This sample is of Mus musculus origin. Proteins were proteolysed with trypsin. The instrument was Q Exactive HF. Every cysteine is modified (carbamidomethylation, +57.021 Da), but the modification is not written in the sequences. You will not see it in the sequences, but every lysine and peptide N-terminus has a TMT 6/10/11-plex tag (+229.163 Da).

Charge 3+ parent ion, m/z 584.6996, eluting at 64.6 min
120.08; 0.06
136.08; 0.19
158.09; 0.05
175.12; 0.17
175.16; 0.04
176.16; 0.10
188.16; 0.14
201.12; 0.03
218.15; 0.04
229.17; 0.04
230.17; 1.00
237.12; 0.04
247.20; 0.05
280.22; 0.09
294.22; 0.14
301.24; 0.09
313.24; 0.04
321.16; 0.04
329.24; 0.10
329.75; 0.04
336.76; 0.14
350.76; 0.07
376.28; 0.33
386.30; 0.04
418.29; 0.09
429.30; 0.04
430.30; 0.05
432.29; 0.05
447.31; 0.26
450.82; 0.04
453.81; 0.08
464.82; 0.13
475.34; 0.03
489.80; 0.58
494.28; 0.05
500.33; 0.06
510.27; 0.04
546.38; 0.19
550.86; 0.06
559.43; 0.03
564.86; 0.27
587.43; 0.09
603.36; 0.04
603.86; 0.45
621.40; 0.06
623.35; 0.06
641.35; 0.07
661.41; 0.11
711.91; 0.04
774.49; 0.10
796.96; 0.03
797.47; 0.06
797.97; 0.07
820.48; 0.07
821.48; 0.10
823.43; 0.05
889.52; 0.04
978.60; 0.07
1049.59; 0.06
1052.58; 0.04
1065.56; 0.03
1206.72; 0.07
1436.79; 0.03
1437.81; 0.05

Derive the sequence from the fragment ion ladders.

Precursor m/z 584.6996 at 3+ works out to 1751.077 Da neutral mass.

y ladder, starting at 19.018 for water plus a proton, read from the C-terminus:
y1 376.28: +357.26 = K(+229.16)
y2 447.31: +71.03 = A
y3 546.38: +99.07 = V
y4 661.41: +115.03 = D
y5 774.49: +113.08 = L/I
y6 889.52: +115.03 = D
y7 1052.58: +163.06 = Y
Subtract the last y ion from the whole peptide (MH+): 699.50 = a gap that may be K(+229.16) + L/I, after taking off the terminal +229.16 (this step gives no order)

For the b series, read from the N-terminus and start from a proton (1.007):
b1 587.43: +586.42 = K(+229.16) with the terminal +229.16
b? 978.60: +391.17 = an open gap
b? 1206.72: +228.12 = a gap that may be D + L/I, or E + V (this step gives no order)
Remaining mass between the last b ion and MH+ - H2O: 527.35 = an open gap

Given the precursor mass, the b ion at 587.43 and the y ion at 1052.58 break bonds that are 113.08 apart: L/I

Matched to KLYDIDVAK, 1751.080 Da calc. The steps do not tell L from I, so the letters chosen there are not shown by the ladders.

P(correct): 0.99
Fragment ions: 136.08 (imm(Y)); 230.17 (tag ion); 294.22 (b1++); 350.76 (b2++); 376.28 (y1); 429.30 (y2-H2O); 432.29 (b3++); 447.31 (y2); 489.80 (b4++); 546.38 (y3); 559.43 (a1); 587.43 (b1); 603.86 (b6++); 661.41 (y4); 774.49 (y5); 889.52 (y6); 978.60 (b4); 1052.58 (y7); 1206.72 (b6)
Probable co-eluting peptide: VKLEAEIATYR/3 at m/z 584.35, with 175.12 (y1); 510.27 (y4); 623.35 (y5); 823.43 (y7); 1065.56 (y9)